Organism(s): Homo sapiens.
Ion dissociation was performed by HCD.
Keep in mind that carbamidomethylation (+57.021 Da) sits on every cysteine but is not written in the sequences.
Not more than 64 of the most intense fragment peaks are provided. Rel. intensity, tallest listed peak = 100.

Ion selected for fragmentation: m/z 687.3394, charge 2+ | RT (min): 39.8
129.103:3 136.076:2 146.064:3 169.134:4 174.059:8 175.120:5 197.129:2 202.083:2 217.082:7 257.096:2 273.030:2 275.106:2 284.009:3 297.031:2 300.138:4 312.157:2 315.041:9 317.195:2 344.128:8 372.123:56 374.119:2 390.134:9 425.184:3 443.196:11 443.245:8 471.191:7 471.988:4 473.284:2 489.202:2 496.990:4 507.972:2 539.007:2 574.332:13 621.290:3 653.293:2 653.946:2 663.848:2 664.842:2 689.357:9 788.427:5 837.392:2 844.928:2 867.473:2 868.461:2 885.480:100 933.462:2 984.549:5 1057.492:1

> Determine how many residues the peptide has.
13 residues.

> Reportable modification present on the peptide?
Yes. Modification list: acetylation on the N-terminus.

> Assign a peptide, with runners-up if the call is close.
1) (ac)-MTDVPVDTGVAAR (0.99)

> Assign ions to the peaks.
a1+	146.064
int. VP-CO	169.134
b1+	174.059
y1+	175.120
int. VP	197.129
int. TD	217.082
b2-H2O+	257.096
b2+	275.106
int. DVP	312.157
y3+	317.195
b3-H2O+	372.123
b3+	390.134
y9++	443.245
b4-H2O+	471.191
y5+	473.284
b4+	489.202
y6+	574.332
y7+	689.357
y8+	788.427
y9-H2O+	867.473
y9-NH3+	868.461
y9+	885.480
y10+	984.549
b10+	1057.492

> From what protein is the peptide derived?
Tumor protein D54 (TPD52L2, O43399), residues 22 to 34.

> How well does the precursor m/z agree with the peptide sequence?
The calculated m/z equals 687.3401; accordingly, the error equals -1.0 ppm.

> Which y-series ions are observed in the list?
y1, y3, y5, y6, y7, y8, y9 and y10.

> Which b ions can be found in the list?
b1, b2, b3, b4 and b10.